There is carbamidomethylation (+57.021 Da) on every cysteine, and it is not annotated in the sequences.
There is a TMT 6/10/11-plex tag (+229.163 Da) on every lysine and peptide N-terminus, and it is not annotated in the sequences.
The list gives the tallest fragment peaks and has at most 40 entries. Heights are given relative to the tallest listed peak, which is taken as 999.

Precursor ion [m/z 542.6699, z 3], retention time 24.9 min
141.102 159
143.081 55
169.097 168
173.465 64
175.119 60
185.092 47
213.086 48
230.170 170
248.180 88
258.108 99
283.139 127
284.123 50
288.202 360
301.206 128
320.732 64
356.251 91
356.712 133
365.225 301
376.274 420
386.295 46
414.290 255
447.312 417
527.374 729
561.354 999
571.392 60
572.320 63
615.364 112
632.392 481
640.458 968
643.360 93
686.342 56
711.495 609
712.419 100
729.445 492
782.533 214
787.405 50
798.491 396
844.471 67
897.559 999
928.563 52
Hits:
#1 AILLAADPANAK (99%)
Mods: only the fixed ones | Elemental formula: C68[13C]8H130N16[15N]2O20 | Calculated monoisotopic mass: 1624.9918 Da | Matched intensity: 85% | Bond coverage: 11 of 11 | Protein: Carnitine O-acetyltransferase, mitochondrial (CTHT_0034140, G0S646) | Location: 257-268 | Organism: Chaetomium thermophilum | Order taken from the database: none
Assigned peaks: {"int(PA-CO)": 141.102, "int(AA)": 143.081, "int(PA)": 169.097, "int(DP-CO)": 185.092, "int(DP)": 213.086, "whole tag": 230.170, "int(AAD)": 258.108, "int(PAN)": 283.139, "int(ADP)": 284.123, "b1+": 301.206, "y5-NH3++": 356.712, "y5++": 365.225, "y1+": 376.274, "a2+": 386.295, "b2+": 414.290, "y2+": 447.312, "b3+": 527.374, "y3+": 561.354, "y4-NH3+": 615.364, "y4+": 632.392, "b4+": 640.458, "b5+": 711.495, "y5-NH3+": 712.419, "y5+": 729.445, "b6+": 782.533, "y6+": 844.471, "b7+": 897.559}

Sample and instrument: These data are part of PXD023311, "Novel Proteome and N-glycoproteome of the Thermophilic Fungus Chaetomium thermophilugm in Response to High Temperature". The sample was sourced from Thermochaetoides thermophila. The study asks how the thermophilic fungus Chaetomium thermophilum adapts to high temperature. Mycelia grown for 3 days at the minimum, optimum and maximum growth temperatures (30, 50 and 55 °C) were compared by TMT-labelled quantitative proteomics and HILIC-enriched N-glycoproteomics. Recorded for this sample: strain: CGMCC 3.17990; material: mycelium; medium: CCM medium; time: 3 days growth; temperature: 30, 50 and 55 °C mixed in one TMT set; fraction: 16. The digesting enzyme was trypsin. Fragmentation by HCD; spectra measured on Q Exactive Plus.